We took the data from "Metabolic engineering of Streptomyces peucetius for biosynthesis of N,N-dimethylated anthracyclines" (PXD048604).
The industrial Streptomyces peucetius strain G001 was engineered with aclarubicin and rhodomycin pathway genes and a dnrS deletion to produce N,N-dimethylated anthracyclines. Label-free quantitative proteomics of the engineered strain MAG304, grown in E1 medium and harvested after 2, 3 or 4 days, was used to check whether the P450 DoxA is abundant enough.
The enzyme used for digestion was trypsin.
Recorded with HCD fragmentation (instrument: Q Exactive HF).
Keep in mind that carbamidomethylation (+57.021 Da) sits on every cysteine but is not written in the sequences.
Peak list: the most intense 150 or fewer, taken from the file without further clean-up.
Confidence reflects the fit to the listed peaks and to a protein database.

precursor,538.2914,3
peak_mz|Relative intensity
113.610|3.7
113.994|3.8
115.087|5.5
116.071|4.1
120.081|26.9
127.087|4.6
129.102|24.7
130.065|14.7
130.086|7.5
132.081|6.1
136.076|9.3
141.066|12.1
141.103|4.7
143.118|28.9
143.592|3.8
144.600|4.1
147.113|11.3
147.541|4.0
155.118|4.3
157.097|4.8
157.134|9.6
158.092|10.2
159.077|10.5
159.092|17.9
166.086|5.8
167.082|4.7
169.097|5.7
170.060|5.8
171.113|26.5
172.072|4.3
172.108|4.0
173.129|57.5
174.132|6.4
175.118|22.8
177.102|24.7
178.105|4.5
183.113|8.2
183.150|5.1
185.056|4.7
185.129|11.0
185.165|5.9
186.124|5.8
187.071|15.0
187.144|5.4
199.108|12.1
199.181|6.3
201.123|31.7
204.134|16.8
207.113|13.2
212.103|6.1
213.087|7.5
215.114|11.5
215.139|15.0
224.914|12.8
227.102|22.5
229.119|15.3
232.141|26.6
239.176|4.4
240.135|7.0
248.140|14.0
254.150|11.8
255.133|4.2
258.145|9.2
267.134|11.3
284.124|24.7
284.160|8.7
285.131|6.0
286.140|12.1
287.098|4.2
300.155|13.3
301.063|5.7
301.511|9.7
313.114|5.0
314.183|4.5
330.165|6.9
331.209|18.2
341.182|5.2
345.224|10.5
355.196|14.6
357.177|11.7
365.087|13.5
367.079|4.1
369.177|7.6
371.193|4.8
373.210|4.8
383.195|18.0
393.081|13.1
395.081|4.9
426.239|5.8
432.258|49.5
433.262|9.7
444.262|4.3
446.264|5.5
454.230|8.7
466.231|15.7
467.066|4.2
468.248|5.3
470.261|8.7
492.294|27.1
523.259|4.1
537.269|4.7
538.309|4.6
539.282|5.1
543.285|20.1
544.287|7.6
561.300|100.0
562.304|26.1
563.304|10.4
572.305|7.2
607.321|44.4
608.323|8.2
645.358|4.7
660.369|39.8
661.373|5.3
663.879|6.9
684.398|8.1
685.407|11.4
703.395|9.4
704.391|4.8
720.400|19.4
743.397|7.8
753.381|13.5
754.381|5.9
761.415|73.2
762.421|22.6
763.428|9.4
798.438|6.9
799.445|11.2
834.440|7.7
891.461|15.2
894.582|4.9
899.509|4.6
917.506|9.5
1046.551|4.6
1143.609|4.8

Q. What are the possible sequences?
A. VAIDAPEGVTVETVGR
Match probability: 0.99

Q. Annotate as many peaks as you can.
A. 143.12 a2+ | 158.09 y1-NH3+ | 171.11 b2+ | 175.12 y1+ | 215.11 y2-NH3+ | 232.14 y2+ | 240.14 internal GVT-H2O | 258.15 internal GVT | 284.12 internal DAP | 286.14 internal EGV | 300.16 internal AID | 314.18 y3-NH3+ | 330.17 internal TVE | 331.21 y3+ | 371.19 internal AIDA | 383.20 internal PEGV | 432.26 y4+ | 433.26 y4+ iso1 | 470.26 b5+ | 543.29 y5-H2O+ | 544.29 y5-H2O+ iso1 | 561.30 y5+ | 562.30 y5+ iso1 | 563.30 y5+ iso2 | 572.31 y11++ | 660.37 y6+ | 661.37 y6+ iso1 | 753.38 b8+ | 754.38 b8+ iso1 | 761.42 y7+ | 762.42 y7+ iso1 | 763.43 y7+ iso2 | 834.44 b9-H2O+ | 917.51 y9+ | 1046.55 y10+ | 1143.61 y11+

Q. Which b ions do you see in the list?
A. b2, b5 and b8.